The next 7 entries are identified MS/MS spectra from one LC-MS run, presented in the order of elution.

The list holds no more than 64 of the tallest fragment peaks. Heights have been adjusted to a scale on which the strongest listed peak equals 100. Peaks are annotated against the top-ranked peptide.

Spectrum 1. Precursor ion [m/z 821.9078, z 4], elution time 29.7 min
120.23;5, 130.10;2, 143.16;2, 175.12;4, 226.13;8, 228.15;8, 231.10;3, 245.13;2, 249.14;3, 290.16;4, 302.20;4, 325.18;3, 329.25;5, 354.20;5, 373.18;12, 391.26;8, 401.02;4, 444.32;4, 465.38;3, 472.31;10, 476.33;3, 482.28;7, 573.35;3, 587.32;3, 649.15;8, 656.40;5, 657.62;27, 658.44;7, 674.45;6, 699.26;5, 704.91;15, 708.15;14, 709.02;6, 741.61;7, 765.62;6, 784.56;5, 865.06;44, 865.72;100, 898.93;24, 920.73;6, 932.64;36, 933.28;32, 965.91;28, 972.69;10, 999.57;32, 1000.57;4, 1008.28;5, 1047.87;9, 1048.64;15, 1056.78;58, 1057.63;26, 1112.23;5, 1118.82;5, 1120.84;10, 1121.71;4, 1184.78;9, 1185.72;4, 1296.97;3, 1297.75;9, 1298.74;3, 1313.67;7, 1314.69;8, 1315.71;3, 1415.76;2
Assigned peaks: 175.12 y1, 465.38 y7++, 865.06 y14++, 972.69 y16++, 1008.28 y17++, 1056.78 y18++, 704.91 y18+++, 1120.84 y19++, 1184.78 y20++, 898.93 y23+++, 932.64 y24+++, 965.91 y25+++, 143.16 b2, 290.16 b3, 391.26 b4, 373.18 b4-H2O, 472.31 b5-H2O, 573.35 b6-H2O, 674.45 b7-H2O, 1313.67 a13, 1048.64 b20-H2O++ or y27+++, 120.23 imm F
Leading candidate: AAFTVTTPQQQPASQEYGAHLEEERSRPR - 99%
Mods: none | Chemical formula: C140H218N44O48 | Calculated mass: 3283.5970 Da | Error: +1.5 ppm | Cleavages seen: 13 of 28 | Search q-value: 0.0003 | Species: Mus musculus | Order not fixed by the main ion series: T7-Q9, S14-Q15, E16-E22, E23-P28

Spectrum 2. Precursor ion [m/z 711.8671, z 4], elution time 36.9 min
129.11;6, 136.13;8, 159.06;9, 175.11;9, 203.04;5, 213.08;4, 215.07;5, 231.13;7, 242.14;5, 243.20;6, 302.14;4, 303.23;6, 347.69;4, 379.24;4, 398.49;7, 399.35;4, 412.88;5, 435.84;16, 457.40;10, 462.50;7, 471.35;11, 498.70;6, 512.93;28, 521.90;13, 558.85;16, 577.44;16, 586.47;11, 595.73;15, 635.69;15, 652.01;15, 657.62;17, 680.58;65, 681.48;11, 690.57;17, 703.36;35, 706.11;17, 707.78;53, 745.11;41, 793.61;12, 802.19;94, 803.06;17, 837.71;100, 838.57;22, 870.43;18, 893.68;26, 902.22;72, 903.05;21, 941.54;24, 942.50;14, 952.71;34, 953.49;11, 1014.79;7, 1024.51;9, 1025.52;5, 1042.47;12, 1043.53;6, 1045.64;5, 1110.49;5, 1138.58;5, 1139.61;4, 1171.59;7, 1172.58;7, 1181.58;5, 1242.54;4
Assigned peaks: 175.11 y1, 652.01 y11++, 680.58 y12++, 745.11 y13++, 802.19 y14++, 837.71 y15++, 558.85 y15+++, 902.22 y16++, 952.71 y17++, 635.69 y17+++, 1045.64 y19++, 242.14 b2, 398.49 b3, 870.43 b7, 435.84 b7++, 941.54 b8, 471.35 b8++, 1042.47 b9, 521.90 b9++, 1171.59 b10, 586.47 b10++, 1242.54 b11, 1014.79 b18++, 1024.51 b9-H2O, 595.73 y10++ or y16-H2O+++, 707.78 parent-H2O++++, 942.50 b8 isotope, 1043.53 b9 isotope
Leading candidate: LQRELDDATEANEGLSREVSTLKNR - 99%
Mods: none | Chemical formula: C116H198N38O45 | Calculated mass: 2843.4373 Da | Error: +0.7 ppm | Cleavages seen: 13 of 24 | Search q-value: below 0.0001 | Species: Mus musculus | Order not fixed by the main ion series: L1-Q2, E4-D6, L15-E18, V19-N24

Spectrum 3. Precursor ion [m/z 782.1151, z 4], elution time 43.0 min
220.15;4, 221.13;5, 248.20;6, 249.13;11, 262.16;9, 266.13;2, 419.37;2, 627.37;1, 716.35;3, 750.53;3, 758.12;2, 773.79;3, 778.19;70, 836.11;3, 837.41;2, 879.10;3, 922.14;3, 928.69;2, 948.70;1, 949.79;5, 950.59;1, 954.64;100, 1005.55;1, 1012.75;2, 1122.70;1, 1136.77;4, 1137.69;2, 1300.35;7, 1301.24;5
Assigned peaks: 262.16 y2, 627.37 y5, 837.41 y7, 419.37 y7++, 1005.55 y9, 836.11 y21+++, 879.10 y22+++, 266.13 b2, 716.35 b12++, 248.20 b2-H2O, 249.13 b2-NH3
Leading candidate: QHPEEASERGYFQRFEEPAPLSYDSR - 90%
Mods: none | Chemical formula: C137H197N39O46 | Calculated mass: 3124.4275 Da | Error: +1.2 ppm | Cleavages seen: 8 of 25 | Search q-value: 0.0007 | Species: Mus musculus | Order not fixed by the main ion series: Q1-H2, P3-E4, A6-F12, Q13-E17, P18-A19, P20-L21, S22-D24, S25-R26

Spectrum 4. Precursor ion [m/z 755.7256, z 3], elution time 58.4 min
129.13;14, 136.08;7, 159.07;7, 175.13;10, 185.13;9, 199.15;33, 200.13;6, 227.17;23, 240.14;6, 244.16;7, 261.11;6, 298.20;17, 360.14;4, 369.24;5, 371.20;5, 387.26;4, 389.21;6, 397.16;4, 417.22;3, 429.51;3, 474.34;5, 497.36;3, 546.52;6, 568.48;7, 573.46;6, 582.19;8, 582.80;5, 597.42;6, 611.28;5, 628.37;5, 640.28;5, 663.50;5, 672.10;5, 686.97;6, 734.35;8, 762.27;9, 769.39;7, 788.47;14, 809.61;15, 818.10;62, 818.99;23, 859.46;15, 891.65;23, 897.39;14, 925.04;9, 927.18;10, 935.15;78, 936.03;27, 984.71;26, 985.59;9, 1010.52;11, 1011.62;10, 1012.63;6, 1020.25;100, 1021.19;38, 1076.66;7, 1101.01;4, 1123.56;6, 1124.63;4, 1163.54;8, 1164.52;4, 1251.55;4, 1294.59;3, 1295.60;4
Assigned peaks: 175.13 y1, 582.80 y9++, 769.39 y13++, 818.10 y14++, 891.65 y15++, 935.15 y16++, 984.71 y17++, 1020.25 y18++, 1076.66 y19++, 227.17 b2, 298.20 b3, 397.16 b4, 628.37 y5-NH3, 199.15 a2, 369.24 a4
Leading candidate: IIAVSFPSTANEENFRSNLR - 99%
Mods: none | Chemical formula: C99H157N29O32 | Calculated mass: 2264.1549 Da | Error: +0.0 ppm | Cleavages seen: 9 of 19 | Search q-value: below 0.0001 | Species: Mus musculus | Order not fixed by the main ion series: S8-N11, E12-L19

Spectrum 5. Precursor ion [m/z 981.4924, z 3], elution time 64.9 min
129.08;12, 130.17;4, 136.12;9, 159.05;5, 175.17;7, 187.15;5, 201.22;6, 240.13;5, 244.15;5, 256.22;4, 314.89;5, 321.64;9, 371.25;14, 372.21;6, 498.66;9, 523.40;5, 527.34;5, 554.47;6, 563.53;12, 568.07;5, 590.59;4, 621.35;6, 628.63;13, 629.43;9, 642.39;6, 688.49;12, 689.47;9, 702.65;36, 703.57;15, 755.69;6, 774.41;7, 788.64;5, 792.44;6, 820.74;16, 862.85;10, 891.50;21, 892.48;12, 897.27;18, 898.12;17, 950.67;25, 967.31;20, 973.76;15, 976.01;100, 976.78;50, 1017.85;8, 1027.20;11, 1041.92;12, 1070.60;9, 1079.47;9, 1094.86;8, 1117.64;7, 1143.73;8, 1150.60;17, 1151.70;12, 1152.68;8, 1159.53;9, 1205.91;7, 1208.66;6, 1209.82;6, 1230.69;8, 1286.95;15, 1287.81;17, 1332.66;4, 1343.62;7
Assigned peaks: 175.17 y1, 523.40 y5, 891.50 y9, 1079.47 y11, 1150.60 y12, 1094.86 y20++, 1208.66 y22++, 1286.95 y23++, 256.22 b2, 371.25 b3, 527.34 b4, 642.39 b5, 321.64 b5++, 755.69 b6, 563.53 b9++, 702.65 b11++, 897.27 b14++, 967.31 b16-H2O++, 129.08 a1 or b2++, 136.12 imm Y, 892.48 y9 isotope, 1151.70 y12 isotope
Leading candidate: RVDRDILKEMFPYEASTPTGISASCR - 99%
Mods: none | Chemical formula: C126H204N36O41S2 | Calculated mass: 2941.4426 Da | Error: +4.3 ppm | Cleavages seen: 12 of 25 | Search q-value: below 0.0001 | Species: Mus musculus | Order not fixed by the main ion series: R1-V2, L7-E9, M10-F11, P12-E14, S16-T17, P18-I21, S22-C25

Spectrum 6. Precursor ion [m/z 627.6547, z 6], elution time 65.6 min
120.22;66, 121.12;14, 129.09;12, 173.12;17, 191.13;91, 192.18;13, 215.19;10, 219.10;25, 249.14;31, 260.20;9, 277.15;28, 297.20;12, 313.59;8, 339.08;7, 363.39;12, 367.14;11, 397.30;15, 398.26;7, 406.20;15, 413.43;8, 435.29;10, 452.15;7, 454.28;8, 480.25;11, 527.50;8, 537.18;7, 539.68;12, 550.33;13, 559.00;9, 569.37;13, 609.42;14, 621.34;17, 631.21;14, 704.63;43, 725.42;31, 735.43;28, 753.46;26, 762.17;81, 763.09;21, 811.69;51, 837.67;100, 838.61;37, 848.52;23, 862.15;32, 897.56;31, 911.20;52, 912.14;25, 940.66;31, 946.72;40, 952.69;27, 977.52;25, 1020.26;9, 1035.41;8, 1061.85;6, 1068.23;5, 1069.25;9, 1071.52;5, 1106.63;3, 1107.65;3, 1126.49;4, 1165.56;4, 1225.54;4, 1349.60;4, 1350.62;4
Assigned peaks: 260.20 y2, 397.30 y3, 569.37 y5, 313.59 y6++, 725.42 y7, 363.39 y7++, 704.63 y13++, 762.17 y14++, 811.69 y15++, 862.15 y16++, 848.52 y23+++, 897.56 y24+++, 219.10 b2, 1071.52 b11, 946.72 b18++, 1020.26 b19++, 129.09 y1-H2O, 191.13 a2, 120.22 imm F
Leading candidate: AFGPGIEGKDVFREATTDFTVDSRPLTQVGGDHIK - 90%
Mods: none | Chemical formula: C166H258N46O54 | Calculated mass: 3759.8857 Da | Error: -0.3 ppm | Cleavages seen: 13 of 34 | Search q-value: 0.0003 | Species: Mus musculus | Order not fixed by the main ion series: A1-F2, G3-V11, R13-D18, S23-Q28, G31-D32, I34-K35

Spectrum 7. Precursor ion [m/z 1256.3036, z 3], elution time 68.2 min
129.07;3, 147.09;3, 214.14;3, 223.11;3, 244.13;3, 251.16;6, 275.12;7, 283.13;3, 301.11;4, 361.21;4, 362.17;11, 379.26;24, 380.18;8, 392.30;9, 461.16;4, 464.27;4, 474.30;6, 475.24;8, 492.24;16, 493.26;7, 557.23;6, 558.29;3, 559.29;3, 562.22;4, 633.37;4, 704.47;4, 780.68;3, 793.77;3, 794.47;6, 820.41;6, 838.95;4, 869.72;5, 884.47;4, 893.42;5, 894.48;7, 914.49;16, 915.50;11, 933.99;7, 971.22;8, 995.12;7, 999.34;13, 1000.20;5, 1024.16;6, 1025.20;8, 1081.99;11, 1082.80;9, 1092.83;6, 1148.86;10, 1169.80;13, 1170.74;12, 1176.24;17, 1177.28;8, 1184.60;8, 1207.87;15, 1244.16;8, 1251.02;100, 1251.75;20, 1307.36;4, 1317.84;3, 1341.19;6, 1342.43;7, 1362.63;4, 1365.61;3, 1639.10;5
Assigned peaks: 147.09 y1, 275.12 y3, 461.16 y5, 562.22 y6, 633.37 y7, 704.47 y8, 914.49 y10, 869.72 y18++, 999.34 y20++, 1148.86 y23++, 1342.43 y27++, 1176.24 y34+++, 379.26 b3, 492.24 b4, 129.07 y1-H2O, 361.21 b3-H2O, 362.17 b3-NH3, 474.30 b4-H2O, 475.24 b4-NH3, 214.14 a2, 464.27 a4, 1207.87 b35+++ or y35-H2O+++, 380.18 b3 isotope, 493.26 b4 isotope, 915.50 y10 isotope
Leading candidate: QIHLPYFGQTAQSPSDMKPDGNAQQLPIAATSVGAK - 90%
Mods: none | Chemical formula: C165H260N46O53S | Calculated mass: 3765.8785 Da | Error: +2.8 ppm | Cleavages seen: 14 of 35 | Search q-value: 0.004 | Order not fixed by the main ion series: Q1-I2, P5-Q9, T10-S13, P14-D16, M17-K18, P19-L26, P27-I28, S32-V33, G34-A35

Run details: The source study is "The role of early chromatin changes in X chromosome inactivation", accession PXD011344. Species: Mus musculus. Nuclear extracts, anti-FLAG M2 magnetic bead IP, on-bead trypsin/LysC digestion, C18 StageTip desalting; nano-LC on 50 cm C18 column, 100 min gradient, Orbitrap Fusion with HCD fragmentation and ion trap MS2; label-free quantification. The sample: strain: TX1072 female embryonic stem cell line or derived clone; material: embryonic stem cell nuclear extract; extract: anti-FLAG immunoprecipitation, on-bead digest. Digestion was done with trypsin. Which instrument and fragmentation? Orbitrap Fusion and HCD. Fragment masses are of low resolution, good to about 0.5 m/z.